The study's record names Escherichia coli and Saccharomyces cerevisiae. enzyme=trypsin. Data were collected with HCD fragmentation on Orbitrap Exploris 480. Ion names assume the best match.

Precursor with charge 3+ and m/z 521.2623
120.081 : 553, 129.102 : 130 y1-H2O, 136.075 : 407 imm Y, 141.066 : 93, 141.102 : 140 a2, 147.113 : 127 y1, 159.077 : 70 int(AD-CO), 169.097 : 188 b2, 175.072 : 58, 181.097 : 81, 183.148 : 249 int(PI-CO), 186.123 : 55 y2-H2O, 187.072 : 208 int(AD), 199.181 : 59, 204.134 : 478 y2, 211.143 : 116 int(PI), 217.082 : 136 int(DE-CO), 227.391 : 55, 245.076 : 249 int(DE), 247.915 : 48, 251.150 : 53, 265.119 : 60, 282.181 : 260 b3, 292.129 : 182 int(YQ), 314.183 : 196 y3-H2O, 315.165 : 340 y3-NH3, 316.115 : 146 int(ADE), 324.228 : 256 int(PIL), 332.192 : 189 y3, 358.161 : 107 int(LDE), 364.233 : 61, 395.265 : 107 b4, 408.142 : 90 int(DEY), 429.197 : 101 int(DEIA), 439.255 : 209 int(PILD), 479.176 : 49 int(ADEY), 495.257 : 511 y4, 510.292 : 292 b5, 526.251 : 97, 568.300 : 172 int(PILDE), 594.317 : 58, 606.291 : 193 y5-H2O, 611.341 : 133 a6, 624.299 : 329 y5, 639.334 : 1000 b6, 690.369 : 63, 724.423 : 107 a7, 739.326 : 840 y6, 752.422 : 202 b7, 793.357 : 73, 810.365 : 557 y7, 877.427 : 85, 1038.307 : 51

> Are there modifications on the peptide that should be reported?
No, none to report.

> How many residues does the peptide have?
Residues: 14.

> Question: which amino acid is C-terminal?
Lysine (K)

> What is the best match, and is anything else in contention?
APILDEIADEYQGK
Match probability: 0.99

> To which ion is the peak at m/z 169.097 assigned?
The peak at m/z 169.097 comes from b2, that is, the first 2 residues (AP), charge 1+.

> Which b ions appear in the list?
b2, b3, b4, b5, b6 and b7.

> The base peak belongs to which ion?
Assignment for m/z 639.334: b6, i.e. the first 6 residues (APILDE), charge 1+.

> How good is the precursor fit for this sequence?
-1.3 ppm, based on a calculated m/z of 521.2630.